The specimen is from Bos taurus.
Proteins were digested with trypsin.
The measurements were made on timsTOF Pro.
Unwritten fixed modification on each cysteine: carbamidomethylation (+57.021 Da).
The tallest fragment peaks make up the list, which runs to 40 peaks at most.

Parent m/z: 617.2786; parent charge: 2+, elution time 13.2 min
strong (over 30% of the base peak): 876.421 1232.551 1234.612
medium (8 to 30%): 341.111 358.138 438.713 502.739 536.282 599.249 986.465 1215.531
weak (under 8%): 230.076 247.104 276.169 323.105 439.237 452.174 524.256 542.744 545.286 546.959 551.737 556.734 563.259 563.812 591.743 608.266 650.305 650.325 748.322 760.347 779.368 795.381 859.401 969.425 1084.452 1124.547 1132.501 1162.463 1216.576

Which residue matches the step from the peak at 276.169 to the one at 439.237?
Gap 163.068: tyrosine (Y), residue mass 163.063.

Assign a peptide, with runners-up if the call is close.
DNQPENPYTR
Estimated confidence: firm

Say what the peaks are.
276.169 y2 | 439.237 y3 | 536.282 y4 | 650.325 y5 | 779.368 y6 | 876.421 y7 | 438.713 y7^2 | 502.739 y8^2 | 230.076 b2 | 358.138 b3 | 859.401 y7-NH3 | 986.465 y8-H2O | 341.111 b3-NH3 | 608.266 parent-H2O^2

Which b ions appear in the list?
b2 and b3.

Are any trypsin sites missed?
It has none.

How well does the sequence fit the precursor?
Taking 617.2784 as the calculated m/z, the error equals +0.4 ppm.